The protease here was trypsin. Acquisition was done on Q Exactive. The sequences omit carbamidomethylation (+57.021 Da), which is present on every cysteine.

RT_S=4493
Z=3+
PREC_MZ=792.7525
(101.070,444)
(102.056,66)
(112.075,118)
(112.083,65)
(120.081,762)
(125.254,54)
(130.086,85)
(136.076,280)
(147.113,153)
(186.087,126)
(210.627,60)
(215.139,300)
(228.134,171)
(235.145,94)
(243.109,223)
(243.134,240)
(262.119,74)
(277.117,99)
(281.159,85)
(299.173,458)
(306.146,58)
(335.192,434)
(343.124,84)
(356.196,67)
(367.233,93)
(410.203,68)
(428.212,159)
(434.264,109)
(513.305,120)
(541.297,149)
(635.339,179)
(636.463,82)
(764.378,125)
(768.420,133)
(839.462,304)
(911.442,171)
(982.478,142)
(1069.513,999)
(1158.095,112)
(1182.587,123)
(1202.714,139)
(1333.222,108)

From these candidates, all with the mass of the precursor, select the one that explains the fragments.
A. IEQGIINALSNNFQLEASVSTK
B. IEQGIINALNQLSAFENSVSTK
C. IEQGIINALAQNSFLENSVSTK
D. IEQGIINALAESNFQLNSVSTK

Chosen: B (IEQGIINALNQLSAFENSVSTK).

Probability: 0.99
Annotation: imm. Q 101.070 | imm. E 102.056 | imm. F 120.081 | y1-NH3 130.086 | y1 147.113 | int. QG 186.087 | a2 215.139 | int. IN 228.134 | int. NQ 243.109 | b2 243.134 | int. FE 277.117 | int. QGI 299.173 | int. SAF 306.146 | y3 335.192 | b4-H2O 410.203 | b4 428.212 | y4 434.264 | a5 513.305 | b5 541.297 | y6 635.339 | y7 764.378 | b7 768.420 | b8 839.462 | y8 911.442 | y9 982.478 | y10 1069.513 | y11 1182.587